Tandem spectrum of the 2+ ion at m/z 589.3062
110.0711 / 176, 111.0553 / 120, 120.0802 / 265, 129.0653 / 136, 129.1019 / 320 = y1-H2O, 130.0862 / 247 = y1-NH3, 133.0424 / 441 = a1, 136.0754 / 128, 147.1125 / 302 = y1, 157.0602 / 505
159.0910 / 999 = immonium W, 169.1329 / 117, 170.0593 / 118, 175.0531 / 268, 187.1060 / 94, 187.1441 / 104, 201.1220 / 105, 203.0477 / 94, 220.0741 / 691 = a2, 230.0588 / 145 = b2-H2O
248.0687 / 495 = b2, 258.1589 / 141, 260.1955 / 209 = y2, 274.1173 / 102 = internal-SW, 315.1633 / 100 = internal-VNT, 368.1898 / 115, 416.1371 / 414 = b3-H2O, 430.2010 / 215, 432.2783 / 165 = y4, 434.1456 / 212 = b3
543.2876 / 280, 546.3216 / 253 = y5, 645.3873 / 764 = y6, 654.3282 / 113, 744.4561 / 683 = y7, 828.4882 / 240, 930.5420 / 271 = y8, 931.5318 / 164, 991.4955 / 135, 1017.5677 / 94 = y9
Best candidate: C(cam)SWVVNTALK - 0.99
Modifications: carbamidomethylation on C1; Elemental formula: C52H84N14O15S; Theoretical neutral mass: 1176.5961 Da; From protein: Farnesyl pyrophosphate synthase (DASC09_024660, A0AAV5QKC7); Measured neutral mass: 1176.598 Da; Stretches of unproven order: T7-A8

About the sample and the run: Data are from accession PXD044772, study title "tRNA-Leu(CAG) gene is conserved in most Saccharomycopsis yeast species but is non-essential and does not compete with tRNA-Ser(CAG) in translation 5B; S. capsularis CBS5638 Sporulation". Derived from Saccharomycopsis capsularis. The sample: strain: CBS5638; material: cells; treatment: sporulation; time: 24 days; medium: YM agar. The proteins were cleaved with trypsin. The instrument used was Q Exactive. The software merged each recognised isotope cluster into one peak at charge 1.